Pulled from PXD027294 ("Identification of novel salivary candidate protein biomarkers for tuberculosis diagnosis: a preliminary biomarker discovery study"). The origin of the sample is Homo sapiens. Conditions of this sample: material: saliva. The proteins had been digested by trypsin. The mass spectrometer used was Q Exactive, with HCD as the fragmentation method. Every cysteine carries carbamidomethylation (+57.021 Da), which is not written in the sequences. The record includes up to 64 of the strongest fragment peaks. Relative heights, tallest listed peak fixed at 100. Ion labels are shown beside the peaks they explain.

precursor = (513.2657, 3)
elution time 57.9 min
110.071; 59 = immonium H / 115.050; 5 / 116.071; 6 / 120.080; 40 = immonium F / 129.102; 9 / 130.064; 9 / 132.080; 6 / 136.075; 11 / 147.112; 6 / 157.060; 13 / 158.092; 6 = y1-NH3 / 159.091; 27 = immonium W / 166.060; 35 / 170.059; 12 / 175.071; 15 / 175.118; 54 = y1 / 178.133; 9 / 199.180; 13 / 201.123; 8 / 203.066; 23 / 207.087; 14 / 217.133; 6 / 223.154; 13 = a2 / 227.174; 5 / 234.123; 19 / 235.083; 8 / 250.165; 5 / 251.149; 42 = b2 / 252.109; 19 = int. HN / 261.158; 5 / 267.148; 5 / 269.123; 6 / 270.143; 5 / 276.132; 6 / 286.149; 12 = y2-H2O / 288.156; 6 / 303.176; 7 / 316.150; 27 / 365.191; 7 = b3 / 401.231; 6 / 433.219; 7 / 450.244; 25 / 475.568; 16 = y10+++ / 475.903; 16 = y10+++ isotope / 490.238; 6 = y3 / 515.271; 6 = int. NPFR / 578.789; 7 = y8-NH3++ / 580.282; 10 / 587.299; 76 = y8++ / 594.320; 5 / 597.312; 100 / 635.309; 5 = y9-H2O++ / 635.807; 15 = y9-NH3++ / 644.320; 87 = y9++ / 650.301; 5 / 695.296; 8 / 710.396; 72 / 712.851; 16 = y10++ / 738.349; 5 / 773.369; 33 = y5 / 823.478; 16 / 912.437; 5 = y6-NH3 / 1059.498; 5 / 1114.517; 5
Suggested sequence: IHNPFRPWWER (99%)
PTMs: none; Chemical formula: C74H100N22O15; Monoisotopic mass: 1536.7739 Da; Precursor error: +0.9 ppm; Bonds covered: 6 of 10; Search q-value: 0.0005; Neutral mass: 1536.775 Da; Order taken from the database: P4-R6, P7-W8, W9-E10